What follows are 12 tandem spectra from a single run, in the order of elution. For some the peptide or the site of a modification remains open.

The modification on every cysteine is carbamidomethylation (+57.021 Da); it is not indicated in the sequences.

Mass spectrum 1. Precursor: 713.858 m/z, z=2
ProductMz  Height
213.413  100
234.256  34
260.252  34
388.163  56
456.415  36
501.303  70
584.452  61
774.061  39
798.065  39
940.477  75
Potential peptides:
* YSHVSQHSPSK(ac)K | 0.50
* YSHVSQHSPSKK(ac) | 0.35
Same sequence; the site is what is uncertain.
Marked peaks, taking the likeliest candidate:
mz,ion
940.477,y8
501.303,y4
388.163,b3

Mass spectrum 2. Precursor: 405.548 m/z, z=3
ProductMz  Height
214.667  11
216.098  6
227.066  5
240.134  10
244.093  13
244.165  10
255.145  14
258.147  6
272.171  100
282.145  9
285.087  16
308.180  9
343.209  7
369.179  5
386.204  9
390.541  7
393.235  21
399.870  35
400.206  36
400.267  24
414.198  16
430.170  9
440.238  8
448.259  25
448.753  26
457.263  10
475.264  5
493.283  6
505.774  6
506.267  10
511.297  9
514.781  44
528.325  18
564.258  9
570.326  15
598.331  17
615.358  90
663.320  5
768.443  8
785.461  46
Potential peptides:
* WDQK(ac)SQKPR | 0.99
Bond coverage: 7 of 8
Marked peaks:
mz,ion
272.171,y2
615.358,y5
785.461,y6
514.781,y8++
400.206,precursor-NH3+++ isotope
399.870,precursor-NH3+++
448.753,y7-NH3++
448.259,y7-H2O++
400.267,y3
393.235,y6++
528.325,y4
598.331,y5-NH3
414.198,internal DQK(ac)
255.145,y2-NH3
244.093,internal DQ
457.263,y7++
240.134,internal K(ac)S-H2O
506.267,y8-NH3++
308.180,y5++
511.297,y4-NH3
430.170,b3
386.204,internal QK(ac)S
768.443,y6-NH3
216.098,internal SQ
258.147,internal K(ac)S
505.774,y8-H2O++

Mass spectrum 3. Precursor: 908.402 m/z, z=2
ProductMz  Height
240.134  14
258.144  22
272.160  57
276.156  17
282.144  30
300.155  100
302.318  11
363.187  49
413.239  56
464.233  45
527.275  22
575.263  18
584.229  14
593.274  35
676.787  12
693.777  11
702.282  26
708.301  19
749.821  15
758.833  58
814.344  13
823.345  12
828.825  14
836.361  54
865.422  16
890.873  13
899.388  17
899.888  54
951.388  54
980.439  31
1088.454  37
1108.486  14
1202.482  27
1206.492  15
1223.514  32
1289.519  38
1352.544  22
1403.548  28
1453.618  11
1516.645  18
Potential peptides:
* (ac)-KELNSNHDGADETSEK | 0.50
* K(ac)ELNSNHDGADETSEK | 0.50
Same sequence; the site is what is uncertain.
Marked peaks, taking the likeliest candidate:
mz,ion
300.155,b2
758.833,y14++
272.160,a2
413.239,b3
951.388,y9
899.888,precursor-NH3++
836.361,y8
363.187,y3
464.233,y4
1289.519,y12
1088.454,y10
593.274,y5
1223.514,b11
980.439,b8
282.144,b2-H2O
1403.548,y13
1202.482,y11
702.282,y13++
527.275,b4
258.144,y2-H2O
708.301,y6
1516.645,y14
575.263,y5-H2O
899.388,precursor-H2O++
276.156,y2
865.422,b7
749.821,y14-H2O++
1206.492,b11-NH3
1108.486,b10
814.344,y15-H2O++
676.787,b12++
823.345,y15++
693.777,y13-NH3++
1453.618,b13

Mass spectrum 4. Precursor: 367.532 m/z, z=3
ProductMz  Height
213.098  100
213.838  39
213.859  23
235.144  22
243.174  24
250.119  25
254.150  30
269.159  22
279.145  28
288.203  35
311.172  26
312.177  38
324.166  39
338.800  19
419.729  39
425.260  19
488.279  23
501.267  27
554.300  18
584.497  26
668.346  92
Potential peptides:
* VYK(ac)NELHR | 0.99
Bond coverage: 5 of 7
Marked peaks:
mz,ion
668.346,y5
419.729,y6++
312.177,y2
235.144,a2
425.260,y3
554.300,y4

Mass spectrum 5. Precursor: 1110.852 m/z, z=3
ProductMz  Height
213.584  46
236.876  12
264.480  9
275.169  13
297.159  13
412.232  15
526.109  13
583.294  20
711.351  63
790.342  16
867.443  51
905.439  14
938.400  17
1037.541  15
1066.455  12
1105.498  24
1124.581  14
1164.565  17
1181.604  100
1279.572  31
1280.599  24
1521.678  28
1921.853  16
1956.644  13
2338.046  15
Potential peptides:
* TGNGGAQSQHQNVNQGPTCNVGSK(ac)GVGAGNHGAK | 0.90
Bond coverage: 12 of 33
Marked peaks:
mz,ion
1181.604,y13
711.351,y8
867.443,y10
1279.572,b13
1521.678,b15
583.294,y6
938.400,b10
1164.565,y13-NH3
1037.541,y11
412.232,y4
1124.581,y12
905.439,y19++
275.169,y3
1066.455,b11

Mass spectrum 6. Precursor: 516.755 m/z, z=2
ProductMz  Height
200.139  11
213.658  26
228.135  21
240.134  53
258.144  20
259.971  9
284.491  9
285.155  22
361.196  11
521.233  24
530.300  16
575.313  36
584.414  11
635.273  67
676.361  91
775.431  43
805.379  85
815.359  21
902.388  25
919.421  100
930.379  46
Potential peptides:
* INK(ac)NCWR | 0.99
Bond coverage: 5 of 6
Marked peaks:
mz,ion
919.421,y6
805.379,y5
635.273,y4
902.388,y6-NH3
521.233,y3
285.155,internal NK(ac)
228.135,b2
361.196,y2
200.139,a2

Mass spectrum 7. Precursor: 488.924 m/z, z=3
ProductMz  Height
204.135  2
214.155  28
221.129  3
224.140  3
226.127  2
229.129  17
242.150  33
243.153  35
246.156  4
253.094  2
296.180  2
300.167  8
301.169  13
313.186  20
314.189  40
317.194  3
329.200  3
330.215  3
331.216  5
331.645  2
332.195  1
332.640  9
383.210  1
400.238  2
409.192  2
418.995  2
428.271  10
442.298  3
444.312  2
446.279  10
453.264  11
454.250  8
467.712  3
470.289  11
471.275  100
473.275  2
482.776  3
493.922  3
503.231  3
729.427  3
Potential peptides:
* STHDHWK(ac)ALVTK | 0.45
* STHDHWKALVTK(ac) | 0.15
Same sequence; the site is what is uncertain.
Marked peaks, taking the likeliest candidate:
mz,ion
442.298,y4-H2O
503.231,b8++
467.712,b7++

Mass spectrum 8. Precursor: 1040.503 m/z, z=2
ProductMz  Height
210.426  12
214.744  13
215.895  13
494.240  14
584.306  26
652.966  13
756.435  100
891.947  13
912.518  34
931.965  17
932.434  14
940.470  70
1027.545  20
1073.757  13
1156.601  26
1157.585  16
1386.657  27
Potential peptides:
* EAPGPNGATEEDGVPSK(ac)VQR | 0.90
Bond coverage: 6 of 19
Marked peaks:
mz,ion
756.435,y6
940.470,y18++
912.518,y8
1156.601,y10
1027.545,y9
931.965,y18-NH3++
494.240,internal PGPNGA
891.947,y17++

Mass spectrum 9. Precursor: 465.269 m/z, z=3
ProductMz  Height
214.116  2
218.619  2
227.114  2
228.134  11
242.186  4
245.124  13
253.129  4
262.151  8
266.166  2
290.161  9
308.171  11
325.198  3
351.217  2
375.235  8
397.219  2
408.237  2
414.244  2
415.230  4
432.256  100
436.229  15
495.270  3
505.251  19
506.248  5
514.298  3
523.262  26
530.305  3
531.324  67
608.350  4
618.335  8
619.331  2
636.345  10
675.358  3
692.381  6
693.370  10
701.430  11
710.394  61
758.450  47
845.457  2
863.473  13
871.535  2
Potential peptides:
* HGLQSLGK(ac)VGISR | 0.99
Bond coverage: 9 of 12
Marked peaks:
mz,ion
432.256,y4
531.324,y5
758.450,y7
523.262,b5
505.251,b5-H2O
436.229,b4
863.473,b8
245.124,y2-NH3
228.134,internal GK(ac)
308.171,b3
701.430,y6
693.370,b7
636.345,b6
290.161,b3-H2O
375.235,y3
618.335,b6-H2O
262.151,y2
253.129,b5-H2O++
415.230,y4-NH3
608.350,a6
514.298,y5-NH3
495.270,a5
675.358,b7-H2O
845.457,b8-H2O
414.244,y4-H2O
871.535,y8
218.619,b4++
266.166,y5++
351.217,y6++
408.237,a4

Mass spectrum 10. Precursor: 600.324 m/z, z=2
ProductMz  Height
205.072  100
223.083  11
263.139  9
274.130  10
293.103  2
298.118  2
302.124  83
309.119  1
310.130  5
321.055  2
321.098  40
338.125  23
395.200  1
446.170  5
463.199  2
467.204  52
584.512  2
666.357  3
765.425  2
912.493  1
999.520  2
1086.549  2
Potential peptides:
* LSSFVTK(ac)GYR | 0.90
Bond coverage: 6 of 9
Marked peaks:
mz,ion
666.357,y5
999.520,y8
765.425,y6
1086.549,y9
912.493,y7
395.200,y3

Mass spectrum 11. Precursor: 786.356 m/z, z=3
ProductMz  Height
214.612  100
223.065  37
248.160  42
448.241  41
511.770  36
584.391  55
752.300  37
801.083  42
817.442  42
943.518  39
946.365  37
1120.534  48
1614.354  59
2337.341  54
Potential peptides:
* TK(ac)SDMM(ox)EENIDTSAQAVAETK | 0.50
* TK(ac)SDM(ox)MEENIDTSAQAVAETK | 0.35
Same sequence; the site is what is uncertain.
Marked peaks, taking the likeliest candidate:
mz,ion
248.160,y2
817.442,y8
448.241,y4
752.300,b6

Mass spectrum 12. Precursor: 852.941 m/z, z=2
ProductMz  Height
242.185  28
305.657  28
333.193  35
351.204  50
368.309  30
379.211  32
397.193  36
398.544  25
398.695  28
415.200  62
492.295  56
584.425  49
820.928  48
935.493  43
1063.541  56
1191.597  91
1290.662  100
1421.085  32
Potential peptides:
* M(ox)PK(ac)VQQTVQDLFGR | 0.65
* (ac)-M(ox)PKVQQTVQDLFGR | 0.20
Same sequence; the site is what is uncertain.
Marked peaks, taking the likeliest candidate:
mz,ion
1290.662,y11
1191.597,y10
415.200,b3
492.295,y4
1063.541,y9
351.204,b3-CH4SO
935.493,y8
397.193,b3-H2O
379.211,y3

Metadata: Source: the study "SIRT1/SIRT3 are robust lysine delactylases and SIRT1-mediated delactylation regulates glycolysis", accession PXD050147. Sample origin: Homo sapiens. Experimental condition: strain: HepG2; material: cells; health: hepatoblastoma; genotype: wild type; extract: lysine acetylation peptide enrichment (pan anti-Kac). The proteins had been digested by trypsin. The spectra come from Q Exactive HF, and fragmentation was by HCD.